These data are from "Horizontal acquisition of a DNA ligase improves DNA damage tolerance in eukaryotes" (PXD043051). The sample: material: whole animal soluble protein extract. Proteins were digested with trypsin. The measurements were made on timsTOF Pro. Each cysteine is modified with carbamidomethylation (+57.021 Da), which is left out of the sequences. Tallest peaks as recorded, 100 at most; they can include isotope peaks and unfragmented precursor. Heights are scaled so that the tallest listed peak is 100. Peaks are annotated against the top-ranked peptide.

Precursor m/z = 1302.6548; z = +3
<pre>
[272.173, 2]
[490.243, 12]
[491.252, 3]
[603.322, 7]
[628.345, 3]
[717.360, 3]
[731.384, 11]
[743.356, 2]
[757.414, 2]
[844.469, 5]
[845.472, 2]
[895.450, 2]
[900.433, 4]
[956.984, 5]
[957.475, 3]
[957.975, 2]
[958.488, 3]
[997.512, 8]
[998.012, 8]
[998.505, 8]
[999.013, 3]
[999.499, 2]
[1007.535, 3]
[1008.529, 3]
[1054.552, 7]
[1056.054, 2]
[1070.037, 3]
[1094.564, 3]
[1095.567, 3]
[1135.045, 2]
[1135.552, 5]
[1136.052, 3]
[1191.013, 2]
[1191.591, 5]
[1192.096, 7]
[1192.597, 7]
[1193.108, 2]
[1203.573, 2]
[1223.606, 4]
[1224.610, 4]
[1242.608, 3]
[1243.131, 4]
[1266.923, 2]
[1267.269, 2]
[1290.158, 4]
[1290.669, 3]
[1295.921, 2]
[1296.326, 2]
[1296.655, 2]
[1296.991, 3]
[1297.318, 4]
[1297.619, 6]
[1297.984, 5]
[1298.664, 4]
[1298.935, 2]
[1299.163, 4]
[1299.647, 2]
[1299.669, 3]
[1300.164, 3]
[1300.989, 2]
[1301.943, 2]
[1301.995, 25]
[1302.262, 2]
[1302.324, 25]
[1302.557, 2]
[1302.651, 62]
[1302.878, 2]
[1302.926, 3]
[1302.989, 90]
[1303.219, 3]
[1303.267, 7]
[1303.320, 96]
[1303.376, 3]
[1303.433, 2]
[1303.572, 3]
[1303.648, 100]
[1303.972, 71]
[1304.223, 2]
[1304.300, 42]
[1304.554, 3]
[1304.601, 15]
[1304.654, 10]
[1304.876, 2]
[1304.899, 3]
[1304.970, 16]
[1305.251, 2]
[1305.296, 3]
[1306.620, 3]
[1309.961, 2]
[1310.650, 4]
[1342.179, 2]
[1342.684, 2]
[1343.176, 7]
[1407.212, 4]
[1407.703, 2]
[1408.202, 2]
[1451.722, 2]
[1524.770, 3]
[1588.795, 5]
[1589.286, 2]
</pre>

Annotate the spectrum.
y3+	490.243
y4+	603.322
y5+	731.384
y6+	844.469
y7+	1007.535
y8+	1094.564
y9+	1223.606
y10+	1310.650
y12+	1524.770
y16++	997.512
b16++	900.433
b17++	956.984
b20++	1135.045
b21++	1191.591
b23++	1298.664
b24++	1342.179
b23-NH3++	1290.158
precursor+++	1302.651
y6+ M+1	845.472
y16++ M+1	998.012
y16++ M+2	998.505
y16++ M+3	999.013
y7+ M+1	1008.529
y8+ M+1	1095.567
b20++ M+1	1135.552
b20++ M+2	1136.052
b21++ M+1	1192.096
b21++ M+2	1192.597
b21++ M+3	1193.108
y9+ M+1	1224.610
b23-NH3++ M+1	1290.669
b23++ M+1	1299.163
b23++ M+2	1299.669
b23++ M+3	1300.164
precursor+++ M+1	1302.989
precursor+++ M+2	1303.320
b24++ M+1	1342.684
b24++ M+2	1343.176

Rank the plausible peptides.
  GSGTWYELQDLHVVDVLPQMITLSESYLQIWER - 99%